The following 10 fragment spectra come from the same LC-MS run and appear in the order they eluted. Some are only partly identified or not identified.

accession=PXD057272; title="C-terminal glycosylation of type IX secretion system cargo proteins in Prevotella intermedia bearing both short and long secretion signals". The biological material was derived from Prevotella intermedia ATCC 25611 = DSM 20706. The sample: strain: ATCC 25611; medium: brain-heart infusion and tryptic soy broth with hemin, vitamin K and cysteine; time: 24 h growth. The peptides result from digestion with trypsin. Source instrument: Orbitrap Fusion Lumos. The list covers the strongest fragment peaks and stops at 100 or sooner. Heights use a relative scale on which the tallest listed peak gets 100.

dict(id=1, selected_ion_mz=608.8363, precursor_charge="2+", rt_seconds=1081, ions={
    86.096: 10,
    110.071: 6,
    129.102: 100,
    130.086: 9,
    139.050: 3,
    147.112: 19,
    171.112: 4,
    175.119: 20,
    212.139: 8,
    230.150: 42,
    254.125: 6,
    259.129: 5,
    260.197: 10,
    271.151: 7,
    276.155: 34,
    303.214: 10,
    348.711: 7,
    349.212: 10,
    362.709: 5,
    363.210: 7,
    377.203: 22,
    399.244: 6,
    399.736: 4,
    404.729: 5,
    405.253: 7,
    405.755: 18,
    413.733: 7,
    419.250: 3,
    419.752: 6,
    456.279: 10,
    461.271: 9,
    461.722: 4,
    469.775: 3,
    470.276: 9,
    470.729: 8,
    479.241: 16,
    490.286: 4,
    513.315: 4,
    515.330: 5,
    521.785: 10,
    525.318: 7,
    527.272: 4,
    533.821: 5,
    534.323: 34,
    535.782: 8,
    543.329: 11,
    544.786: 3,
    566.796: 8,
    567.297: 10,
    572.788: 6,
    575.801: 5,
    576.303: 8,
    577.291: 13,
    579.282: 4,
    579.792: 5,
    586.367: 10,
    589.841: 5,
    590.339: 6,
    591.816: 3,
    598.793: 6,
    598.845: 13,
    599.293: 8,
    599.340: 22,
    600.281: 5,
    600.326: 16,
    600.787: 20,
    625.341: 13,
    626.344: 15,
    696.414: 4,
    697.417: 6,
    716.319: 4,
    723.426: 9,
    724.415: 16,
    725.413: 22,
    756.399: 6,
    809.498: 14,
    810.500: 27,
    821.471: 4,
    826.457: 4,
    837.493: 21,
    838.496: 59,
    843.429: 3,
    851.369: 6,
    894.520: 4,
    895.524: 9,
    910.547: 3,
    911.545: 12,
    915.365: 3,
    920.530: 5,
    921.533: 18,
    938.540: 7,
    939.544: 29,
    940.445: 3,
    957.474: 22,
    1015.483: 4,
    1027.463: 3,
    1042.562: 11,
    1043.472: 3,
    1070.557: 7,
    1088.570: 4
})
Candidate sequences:
* KLRDENSNLK, 99%
Share of listed intensity explained: 25% | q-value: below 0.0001 | Protein: DNA-directed RNA polymerase subunit beta' (rpoC, A0A2G9IHY2) | Protein positions: 1332-1341
Interpreted peaks:
129.102	y1-H2O
957.474	b8
147.112	y1
600.326	parent-NH3++
479.241	b8++
1042.562	a9
86.096	L/I immonium
260.197	y2
130.086	y1-NH3
461.271	y4
470.729	b8-NH3++
535.782	b9++
1070.557	b9
756.399	b6
513.315	b4
1088.570	y9
527.272	b9-NH3++
843.429	b7
940.445	b8-NH3
544.786	y9++

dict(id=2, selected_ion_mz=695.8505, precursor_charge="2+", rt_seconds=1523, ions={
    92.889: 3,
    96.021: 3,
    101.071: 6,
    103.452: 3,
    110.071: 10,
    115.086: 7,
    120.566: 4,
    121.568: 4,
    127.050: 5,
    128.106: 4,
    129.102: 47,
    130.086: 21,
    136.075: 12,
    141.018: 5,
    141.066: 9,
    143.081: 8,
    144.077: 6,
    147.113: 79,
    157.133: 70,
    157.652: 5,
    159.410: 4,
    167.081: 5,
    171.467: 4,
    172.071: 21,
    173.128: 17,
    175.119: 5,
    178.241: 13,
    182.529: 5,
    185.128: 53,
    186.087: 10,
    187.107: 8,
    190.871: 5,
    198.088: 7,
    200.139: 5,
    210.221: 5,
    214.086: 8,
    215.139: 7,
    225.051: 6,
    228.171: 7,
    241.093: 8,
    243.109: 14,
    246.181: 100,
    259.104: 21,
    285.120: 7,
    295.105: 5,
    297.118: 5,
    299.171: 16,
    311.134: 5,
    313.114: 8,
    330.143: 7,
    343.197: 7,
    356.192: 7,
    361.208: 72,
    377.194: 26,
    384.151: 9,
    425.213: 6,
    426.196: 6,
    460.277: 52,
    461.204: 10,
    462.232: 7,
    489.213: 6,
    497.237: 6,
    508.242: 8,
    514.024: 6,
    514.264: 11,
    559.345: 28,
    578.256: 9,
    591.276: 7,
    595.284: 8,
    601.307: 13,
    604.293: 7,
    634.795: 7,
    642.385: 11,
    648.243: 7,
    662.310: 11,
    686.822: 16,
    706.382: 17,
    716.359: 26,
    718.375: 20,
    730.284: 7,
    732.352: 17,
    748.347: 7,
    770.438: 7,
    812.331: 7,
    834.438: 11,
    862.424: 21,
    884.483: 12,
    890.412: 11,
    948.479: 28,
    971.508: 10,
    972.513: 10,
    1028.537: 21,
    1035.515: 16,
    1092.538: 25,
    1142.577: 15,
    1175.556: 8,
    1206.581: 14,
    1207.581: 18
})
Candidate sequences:
* LANGSNQM[Oxidation]VVDVK, 99%
Share of listed intensity explained: 63% | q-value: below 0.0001
Interpreted peaks:
246.181	y2
147.113	y1
361.208	y3
157.133	a2
185.128	b2
460.277	y4
129.102	y1-H2O
948.479	y8
559.345	y5
1092.538	y10
130.086	y1-NH3
172.071	NG internal
259.104	NGS internal
1028.537	y10-CH4SO
1207.581	y11 isotope
706.382	y6
1035.515	y9
299.171	b3
1142.577	y11-CH4SO
1206.581	y11
243.109	NQ internal
884.483	y8-CH4SO
642.385	y6-CH4SO
834.438	y7
461.204	M[Oxidation]VVD internal
186.087	AN internal
595.284	y11-NH3++
241.093	NGS-H2O internal
356.192	b4
343.197	y3-H2O
228.171	y2-H2O
770.438	y7-CH4SO
330.143	SNQ internal
425.213	b5-H2O
426.196	b5-NH3
101.071	Q immonium
489.213	NQM[Oxidation]V internal
144.077	NG-CO internal

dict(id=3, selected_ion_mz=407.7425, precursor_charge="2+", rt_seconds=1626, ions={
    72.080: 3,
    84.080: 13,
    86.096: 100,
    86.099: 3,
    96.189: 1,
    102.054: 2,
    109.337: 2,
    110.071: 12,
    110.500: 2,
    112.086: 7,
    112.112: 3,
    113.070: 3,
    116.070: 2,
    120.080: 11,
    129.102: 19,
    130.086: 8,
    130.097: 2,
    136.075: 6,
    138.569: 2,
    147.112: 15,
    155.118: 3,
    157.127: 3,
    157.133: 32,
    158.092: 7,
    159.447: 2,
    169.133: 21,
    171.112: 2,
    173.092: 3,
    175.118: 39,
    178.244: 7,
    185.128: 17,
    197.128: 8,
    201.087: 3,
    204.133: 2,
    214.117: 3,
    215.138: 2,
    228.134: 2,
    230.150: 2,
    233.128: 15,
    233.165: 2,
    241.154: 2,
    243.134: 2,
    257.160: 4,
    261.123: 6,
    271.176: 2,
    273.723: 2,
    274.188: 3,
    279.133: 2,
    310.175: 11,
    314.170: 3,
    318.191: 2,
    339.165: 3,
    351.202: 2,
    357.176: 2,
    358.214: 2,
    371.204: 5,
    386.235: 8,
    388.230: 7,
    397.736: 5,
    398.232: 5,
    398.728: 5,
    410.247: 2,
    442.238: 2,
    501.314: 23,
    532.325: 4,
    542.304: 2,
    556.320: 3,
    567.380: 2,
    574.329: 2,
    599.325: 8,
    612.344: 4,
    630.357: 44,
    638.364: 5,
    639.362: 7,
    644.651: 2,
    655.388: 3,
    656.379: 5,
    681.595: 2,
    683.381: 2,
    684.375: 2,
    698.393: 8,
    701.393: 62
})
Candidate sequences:
* IAELNVR, 99%
Share of listed intensity explained: 58% | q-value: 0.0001
Interpreted peaks:
86.096	L/I immonium
701.393	y6
630.357	y5
175.118	y1
157.133	a2
501.314	y4
185.128	b2
112.086	R-NH3 immonium
158.092	y1-NH3
388.230	y3
371.204	y3-NH3
257.160	y2-NH3
612.344	y5-H2O
72.080	V immonium
214.117	NV internal
173.092	AE-CO internal
314.170	b3
274.188	y2
201.087	AE internal
339.165	ELN-H2O internal
215.138	EL-CO internal
228.134	LN internal
102.054	E immonium
357.176	ELN internal
243.134	EL internal
683.381	y6-H2O
684.375	y6-NH3
351.202	y6++

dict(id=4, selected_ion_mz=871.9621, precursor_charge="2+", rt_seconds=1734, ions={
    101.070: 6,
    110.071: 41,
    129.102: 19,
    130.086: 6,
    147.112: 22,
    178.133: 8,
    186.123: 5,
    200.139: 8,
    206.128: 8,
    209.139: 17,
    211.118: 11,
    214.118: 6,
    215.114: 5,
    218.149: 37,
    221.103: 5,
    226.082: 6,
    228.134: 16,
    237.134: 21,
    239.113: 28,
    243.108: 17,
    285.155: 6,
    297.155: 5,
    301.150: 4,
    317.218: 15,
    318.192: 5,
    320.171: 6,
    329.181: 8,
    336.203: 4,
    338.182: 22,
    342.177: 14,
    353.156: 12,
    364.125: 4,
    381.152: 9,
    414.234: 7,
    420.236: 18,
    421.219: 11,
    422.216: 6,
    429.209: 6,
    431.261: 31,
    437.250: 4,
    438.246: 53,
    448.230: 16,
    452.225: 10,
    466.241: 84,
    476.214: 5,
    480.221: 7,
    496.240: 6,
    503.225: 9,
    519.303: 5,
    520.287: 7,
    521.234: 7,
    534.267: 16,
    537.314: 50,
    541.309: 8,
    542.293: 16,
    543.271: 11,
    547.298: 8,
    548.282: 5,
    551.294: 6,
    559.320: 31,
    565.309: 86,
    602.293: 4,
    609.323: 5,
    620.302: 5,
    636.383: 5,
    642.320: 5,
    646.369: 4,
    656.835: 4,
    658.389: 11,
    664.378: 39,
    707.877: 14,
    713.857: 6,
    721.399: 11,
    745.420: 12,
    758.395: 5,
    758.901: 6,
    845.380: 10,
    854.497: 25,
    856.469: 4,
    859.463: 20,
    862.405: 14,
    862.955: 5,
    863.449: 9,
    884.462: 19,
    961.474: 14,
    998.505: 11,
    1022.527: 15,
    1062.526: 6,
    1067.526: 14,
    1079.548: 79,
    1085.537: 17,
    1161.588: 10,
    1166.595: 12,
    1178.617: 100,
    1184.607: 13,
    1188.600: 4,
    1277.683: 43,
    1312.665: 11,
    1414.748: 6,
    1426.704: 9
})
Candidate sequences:
* LNTHVVGYNSVQNVAK, 99%
Share of listed intensity explained: 85% | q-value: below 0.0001 | Protein: ATP-dependent Clp protease ATP-binding subunit ClpX (clpX, A0A0H5B2X5) | Protein positions: 258-273
Interpreted peaks:
1178.617	y11
565.309	b5
466.241	b4
1079.548	y10
438.246	a4
537.314	a5
1277.683	y12
110.071	H immonium
664.378	b6
218.149	y2
431.261	y4
559.320	y5
239.113	TH internal
338.182	THV internal
147.112	y1
237.134	HV internal
859.463	y8
129.102	y1-H2O
884.462	b8
1085.537	b10
243.108	QN internal
209.139	HV-CO internal
228.134	b2
448.230	b4-H2O
534.267	b10-H2O++
542.293	y5-NH3
1022.527	y9
317.218	y3
1067.526	b10-H2O
707.877	y13++
342.177	VQN internal
1184.607	b11
353.156	NTH internal
1166.595	b11-H2O
745.420	y7
998.505	b9
211.118	TH-CO internal
721.399	b7
543.271	b10++
658.389	y6
1312.665	b12
1161.588	y11-NH3
452.225	NTHV internal
863.449	parent-NH3++
1426.704	b13
200.139	a2
547.298	b5-H2O
329.181	b3
414.234	y4-NH3
758.901	y14++ isotope
130.086	y1-NH3
1414.748	y13
1062.526	y10-NH3
214.118	NV internal
713.857	b13++
101.070	Q immonium
429.209	NSVQ internal
285.155	NVA internal
320.171	THV-H2O internal
862.955	parent-H2O++
215.114	QN-CO internal
636.383	a6
758.395	y14++
548.282	b5-NH3
186.123	NV-CO internal
221.103	TH-H2O internal
856.469	a8
336.203	HVV internal
656.835	b12++
437.250	THVV internal
301.150	NSV internal
646.369	b6-H2O

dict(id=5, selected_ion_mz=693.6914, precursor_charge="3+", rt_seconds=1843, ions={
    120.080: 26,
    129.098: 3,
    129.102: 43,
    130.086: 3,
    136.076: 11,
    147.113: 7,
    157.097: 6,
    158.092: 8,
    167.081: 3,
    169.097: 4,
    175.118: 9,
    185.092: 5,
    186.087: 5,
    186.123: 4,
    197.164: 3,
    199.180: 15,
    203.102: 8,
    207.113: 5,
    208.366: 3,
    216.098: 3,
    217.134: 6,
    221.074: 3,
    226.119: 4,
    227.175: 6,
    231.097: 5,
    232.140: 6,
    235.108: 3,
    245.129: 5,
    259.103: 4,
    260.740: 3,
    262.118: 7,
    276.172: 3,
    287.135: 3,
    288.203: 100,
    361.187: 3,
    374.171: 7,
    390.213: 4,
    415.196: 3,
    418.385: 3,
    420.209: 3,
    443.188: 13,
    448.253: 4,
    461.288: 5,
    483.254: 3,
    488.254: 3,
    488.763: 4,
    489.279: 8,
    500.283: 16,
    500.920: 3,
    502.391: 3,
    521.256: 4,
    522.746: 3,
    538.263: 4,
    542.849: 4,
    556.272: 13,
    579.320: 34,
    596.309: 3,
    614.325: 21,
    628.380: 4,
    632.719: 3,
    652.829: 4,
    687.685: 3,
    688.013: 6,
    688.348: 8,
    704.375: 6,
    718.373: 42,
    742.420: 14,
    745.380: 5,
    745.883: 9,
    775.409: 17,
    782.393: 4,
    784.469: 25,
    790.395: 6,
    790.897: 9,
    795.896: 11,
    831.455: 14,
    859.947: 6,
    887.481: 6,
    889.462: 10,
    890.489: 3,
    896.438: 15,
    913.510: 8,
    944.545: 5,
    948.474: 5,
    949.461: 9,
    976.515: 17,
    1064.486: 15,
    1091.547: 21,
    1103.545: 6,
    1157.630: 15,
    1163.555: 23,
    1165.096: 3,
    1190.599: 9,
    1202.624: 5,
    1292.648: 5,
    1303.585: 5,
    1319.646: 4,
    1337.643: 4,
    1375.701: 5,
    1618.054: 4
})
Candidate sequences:
* KGGFVSQANVDSFKNPDIR, 99%
Share of listed intensity explained: 45% | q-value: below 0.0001
Interpreted peaks:
288.203	y2
120.080	F immonium
1091.547	y9
614.325	y5
775.409	b8
976.515	y8
500.283	y4
896.438	b17++
742.420	y6
795.896	y14++
790.897	b15++ isotope
175.118	y1
688.348	y12++
489.279	b5
158.092	y1-NH3
262.118	GGF internal
790.395	b15++
1103.545	b11
688.013	parent-NH3+++
704.375	b7
461.288	a5
186.087	AN internal
207.113	SF-CO internal
1375.701	y12
186.123	b2
169.097	b2-NH3
652.829	y11++
1319.646	b13-H2O
488.763	y8++
390.213	b4
1337.643	b13
226.119	b3-NH3
287.135	SQA internal
216.098	SQ internal
687.685	parent-H2O+++
235.108	SF internal
483.254	y4-NH3
276.172	FK internal
596.309	y5-H2O
361.187	GGFV internal

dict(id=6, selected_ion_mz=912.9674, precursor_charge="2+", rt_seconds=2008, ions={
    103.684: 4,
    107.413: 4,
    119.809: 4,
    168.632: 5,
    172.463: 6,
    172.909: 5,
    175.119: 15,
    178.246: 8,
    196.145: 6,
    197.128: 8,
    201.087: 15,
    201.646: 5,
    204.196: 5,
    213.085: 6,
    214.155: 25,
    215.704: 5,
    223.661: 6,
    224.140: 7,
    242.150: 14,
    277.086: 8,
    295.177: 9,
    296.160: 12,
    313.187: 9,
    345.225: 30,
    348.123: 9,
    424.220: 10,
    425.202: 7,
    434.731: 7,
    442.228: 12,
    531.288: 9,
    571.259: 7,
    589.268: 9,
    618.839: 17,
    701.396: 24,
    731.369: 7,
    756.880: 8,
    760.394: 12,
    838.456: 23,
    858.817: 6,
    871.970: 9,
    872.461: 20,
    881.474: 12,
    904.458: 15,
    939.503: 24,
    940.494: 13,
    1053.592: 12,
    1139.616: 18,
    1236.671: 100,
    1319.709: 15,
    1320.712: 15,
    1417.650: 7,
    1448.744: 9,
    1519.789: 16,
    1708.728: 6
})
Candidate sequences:
* QIAEM[Oxidation]PSITHGIADVAR, 99%
Share of listed intensity explained: 72% | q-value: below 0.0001
Interpreted peaks:
1236.671	y12
345.225	y3
214.155	a2
701.396	y7
939.503	y9
838.456	y8
1139.616	y11
618.839	y12++
1519.789	y15-CH4SO
1320.712	y13-CH4SO isotope
1319.709	y13-CH4SO
175.119	y1
904.458	parent-NH3++
201.087	AE internal
242.150	b2
442.228	b4
296.160	b3-NH3
424.220	b4-H2O
313.187	b3
589.268	b5
531.288	y5
348.123	AEM[Oxidation] internal
1448.744	y14-CH4SO
295.177	b3-H2O
277.086	EM[Oxidation] internal
756.880	y14++
571.259	b5-H2O
425.202	b4-NH3
224.140	b2-H2O

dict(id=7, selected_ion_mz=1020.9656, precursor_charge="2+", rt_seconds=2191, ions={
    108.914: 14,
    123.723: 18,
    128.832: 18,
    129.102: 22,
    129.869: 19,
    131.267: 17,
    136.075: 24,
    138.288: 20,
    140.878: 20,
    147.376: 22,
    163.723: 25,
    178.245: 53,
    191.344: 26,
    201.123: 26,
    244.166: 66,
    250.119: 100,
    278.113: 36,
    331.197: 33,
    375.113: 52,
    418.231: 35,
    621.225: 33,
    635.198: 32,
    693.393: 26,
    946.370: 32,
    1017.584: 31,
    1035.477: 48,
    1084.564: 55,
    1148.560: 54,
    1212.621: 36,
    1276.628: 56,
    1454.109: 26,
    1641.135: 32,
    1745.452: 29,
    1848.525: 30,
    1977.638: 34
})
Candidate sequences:
* NYDSSDIQLNENMVSSPK, 60%
* another sequence or form, 40%
Interpreted peaks:
250.119	a2
244.166	y2
278.113	b2
418.231	y4
331.197	y3
136.075	Y immonium
129.102	y1-H2O

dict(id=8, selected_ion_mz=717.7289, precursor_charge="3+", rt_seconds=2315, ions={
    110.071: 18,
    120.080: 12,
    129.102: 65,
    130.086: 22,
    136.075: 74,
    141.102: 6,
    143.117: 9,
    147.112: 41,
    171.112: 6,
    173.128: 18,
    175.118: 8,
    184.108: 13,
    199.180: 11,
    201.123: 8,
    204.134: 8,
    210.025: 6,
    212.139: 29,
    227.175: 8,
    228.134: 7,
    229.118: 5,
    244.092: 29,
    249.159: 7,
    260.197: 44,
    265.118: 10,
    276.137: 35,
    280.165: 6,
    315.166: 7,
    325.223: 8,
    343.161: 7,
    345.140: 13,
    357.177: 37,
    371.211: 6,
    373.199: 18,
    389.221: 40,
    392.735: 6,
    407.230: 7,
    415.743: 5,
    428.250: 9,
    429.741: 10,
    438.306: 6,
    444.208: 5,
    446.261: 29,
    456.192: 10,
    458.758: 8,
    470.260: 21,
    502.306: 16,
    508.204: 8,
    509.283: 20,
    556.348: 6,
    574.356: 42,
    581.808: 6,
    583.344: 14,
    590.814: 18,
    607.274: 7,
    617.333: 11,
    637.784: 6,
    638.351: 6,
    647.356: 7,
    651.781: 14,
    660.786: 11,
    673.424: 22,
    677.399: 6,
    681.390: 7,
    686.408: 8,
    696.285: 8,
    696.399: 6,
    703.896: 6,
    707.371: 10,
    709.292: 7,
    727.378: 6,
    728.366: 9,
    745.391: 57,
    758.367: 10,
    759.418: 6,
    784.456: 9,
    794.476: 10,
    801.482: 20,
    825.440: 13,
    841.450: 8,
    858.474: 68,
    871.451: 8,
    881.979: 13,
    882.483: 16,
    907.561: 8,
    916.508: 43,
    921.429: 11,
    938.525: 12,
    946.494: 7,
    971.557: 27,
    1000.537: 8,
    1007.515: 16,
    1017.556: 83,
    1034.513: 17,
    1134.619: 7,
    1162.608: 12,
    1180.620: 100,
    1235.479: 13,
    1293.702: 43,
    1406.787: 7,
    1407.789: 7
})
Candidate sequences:
* M[Oxidation]KLIDQLLYTDQVKGEIK, 99%
Share of listed intensity explained: 82% | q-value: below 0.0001 | Protein: Signal peptide peptidase SppA (sppA, A0A2M8MAL7) | Protein positions: 255-272
Interpreted peaks:
1180.620	y10
1017.556	y9
136.075	Y immonium
858.474	b7
129.102	y1-H2O
745.391	b6
260.197	y2
916.508	y8
1293.702	y11
574.356	y5
147.112	y1
389.221	b3
357.177	IDQ internal
276.137	b2
212.139	b2-CH4SO
446.261	y4
244.092	DQ internal
971.557	b8
130.086	y1-NH3
673.424	y6
470.260	LIDQ internal
801.482	y7
509.283	y9++
590.814	y10++
373.199	b6++
502.306	b4
882.483	b15++ isotope
881.979	b15++
825.440	y14++
345.140	TDQ internal
1162.608	y10-H2O
938.525	y16++
199.180	LI-CO internal
617.333	b5
794.476	b7-CH4SO
429.741	b7++
265.118	YT internal
784.456	y7-NH3
428.250	y4-H2O
728.366	b6-NH3
508.204	YTDQ internal
227.175	LI internal
325.223	b3-CH4SO
1000.537	y9-NH3
201.123	ID-CO internal
907.561	b8-CH4SO
458.758	y8++
841.450	b7-NH3
1407.789	y12 isotope
1134.619	b9
681.390	b6-CH4SO
1406.787	y12
647.356	y11++
228.134	QV internal
343.161	DQV internal
315.166	KGE internal
946.494	b16++
759.418	y13-NH3++
438.306	b4-CH4SO
581.808	y10-H2O++
371.211	b3-H2O
392.735	y7-NH3++
703.896	y12++
696.399	parent-CH4SO+++
727.378	b6-H2O
638.351	y11-H2O++
556.348	y5-H2O
444.208	TDQV internal
229.118	ID internal

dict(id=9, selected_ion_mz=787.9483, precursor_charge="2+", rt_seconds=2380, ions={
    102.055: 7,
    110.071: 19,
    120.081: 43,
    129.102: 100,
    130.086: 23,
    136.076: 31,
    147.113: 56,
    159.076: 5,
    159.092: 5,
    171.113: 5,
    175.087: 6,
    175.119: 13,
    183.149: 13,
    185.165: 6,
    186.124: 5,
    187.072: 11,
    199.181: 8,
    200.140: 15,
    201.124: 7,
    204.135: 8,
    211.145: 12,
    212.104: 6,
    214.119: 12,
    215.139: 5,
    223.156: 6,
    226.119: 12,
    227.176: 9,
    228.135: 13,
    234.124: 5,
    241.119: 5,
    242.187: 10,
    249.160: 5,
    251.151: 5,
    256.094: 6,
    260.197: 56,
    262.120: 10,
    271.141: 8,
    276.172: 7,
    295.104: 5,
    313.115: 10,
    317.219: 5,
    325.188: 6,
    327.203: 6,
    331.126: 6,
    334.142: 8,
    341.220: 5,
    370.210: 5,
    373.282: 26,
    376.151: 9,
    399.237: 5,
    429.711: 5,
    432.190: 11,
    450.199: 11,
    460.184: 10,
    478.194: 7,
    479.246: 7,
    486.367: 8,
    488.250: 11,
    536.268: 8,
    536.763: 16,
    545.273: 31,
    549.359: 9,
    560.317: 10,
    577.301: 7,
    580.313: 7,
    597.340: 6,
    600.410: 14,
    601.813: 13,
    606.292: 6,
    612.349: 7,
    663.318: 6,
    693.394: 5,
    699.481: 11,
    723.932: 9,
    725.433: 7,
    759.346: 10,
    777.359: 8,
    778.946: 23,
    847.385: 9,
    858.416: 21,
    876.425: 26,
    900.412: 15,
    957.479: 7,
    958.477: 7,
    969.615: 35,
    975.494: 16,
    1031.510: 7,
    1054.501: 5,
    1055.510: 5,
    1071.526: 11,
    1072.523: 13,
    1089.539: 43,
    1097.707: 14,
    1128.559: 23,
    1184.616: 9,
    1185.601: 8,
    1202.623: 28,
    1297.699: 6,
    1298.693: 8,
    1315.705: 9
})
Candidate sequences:
* EGSGFKGNVVNIILK, 99%
Share of listed intensity explained: 73% | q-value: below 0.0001
Interpreted peaks:
129.102	y1-H2O
260.197	y2
147.113	y1
1089.539	b11
120.081	F immonium
969.615	y9
545.273	b11++
1202.623	b12
373.282	y3
876.425	b9
130.086	y1-NH3
778.946	parent-H2O++
858.416	b9-H2O
536.763	b11-NH3++
975.494	b10
200.140	NI-CO internal
600.410	y5
1097.707	y10
601.813	b12++
1072.523	b11-H2O isotope
228.135	NI internal
214.119	NV internal
1071.526	b11-H2O
187.072	b2
699.481	y6
450.199	a5
488.250	b10++
759.346	b8-H2O
460.184	b5-H2O
242.187	y2-H2O
313.115	b4-H2O
1315.705	b13
1184.616	b12-H2O
227.176	II internal
549.359	y10++
1185.601	b12-NH3
199.181	II-CO internal
777.359	b8
1298.693	b13-NH3
271.141	GNV internal
486.367	y4
536.268	b11-H2O++
958.477	b10-NH3
957.479	b10-H2O
102.055	a1
479.246	b10-H2O++
478.194	b5
276.172	FK internal
256.094	b3-H2O
331.126	b4
663.318	b7
327.203	VNI internal
606.292	b6
1297.699	b13-H2O
159.076	a2
341.220	NII internal
399.237	KGNV internal
370.210	GNVV internal
186.124	KG internal
429.711	b9-H2O++

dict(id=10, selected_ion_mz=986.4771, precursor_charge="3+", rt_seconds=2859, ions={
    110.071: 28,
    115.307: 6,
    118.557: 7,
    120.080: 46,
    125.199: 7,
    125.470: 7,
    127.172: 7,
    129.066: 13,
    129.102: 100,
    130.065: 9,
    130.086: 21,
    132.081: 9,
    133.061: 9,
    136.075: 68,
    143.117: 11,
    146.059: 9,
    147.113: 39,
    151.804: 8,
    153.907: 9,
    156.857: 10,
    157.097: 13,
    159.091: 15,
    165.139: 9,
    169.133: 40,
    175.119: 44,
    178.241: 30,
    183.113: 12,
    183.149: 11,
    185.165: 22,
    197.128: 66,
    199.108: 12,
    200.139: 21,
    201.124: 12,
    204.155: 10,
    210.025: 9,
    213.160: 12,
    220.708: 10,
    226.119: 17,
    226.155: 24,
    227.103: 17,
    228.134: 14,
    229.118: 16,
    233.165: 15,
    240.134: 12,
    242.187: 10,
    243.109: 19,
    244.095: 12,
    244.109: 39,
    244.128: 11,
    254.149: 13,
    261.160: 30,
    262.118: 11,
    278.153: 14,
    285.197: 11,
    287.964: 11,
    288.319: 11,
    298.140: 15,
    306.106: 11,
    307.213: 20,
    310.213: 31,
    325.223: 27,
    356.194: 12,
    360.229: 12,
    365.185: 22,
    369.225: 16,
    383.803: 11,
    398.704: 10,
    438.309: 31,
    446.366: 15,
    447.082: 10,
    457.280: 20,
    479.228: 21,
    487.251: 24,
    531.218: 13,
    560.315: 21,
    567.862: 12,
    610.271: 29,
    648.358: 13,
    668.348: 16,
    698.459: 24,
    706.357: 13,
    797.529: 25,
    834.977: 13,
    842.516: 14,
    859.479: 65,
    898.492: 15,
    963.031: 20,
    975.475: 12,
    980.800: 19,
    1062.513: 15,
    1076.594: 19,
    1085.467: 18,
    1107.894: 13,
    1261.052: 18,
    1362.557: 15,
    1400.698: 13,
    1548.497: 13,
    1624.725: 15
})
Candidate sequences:
* KPVIFLVNQLDSDKC[Carbamidomethyl]DFDNVMNSMK, 90%
Share of listed intensity explained: 30% | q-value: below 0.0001
Interpreted peaks:
129.102	y1-H2O
120.080	F immonium
147.113	y1
310.213	PVI internal
438.309	b4
610.271	y5
325.223	b3
797.529	b7
698.459	b6
226.155	b2
365.185	y3
130.086	y1-NH3
479.228	y4
457.280	PVIF internal
307.213	b3-H2O
980.800	parent-NH3+++
1085.467	y9
278.153	y2
356.194	NQL internal
360.229	VIF internal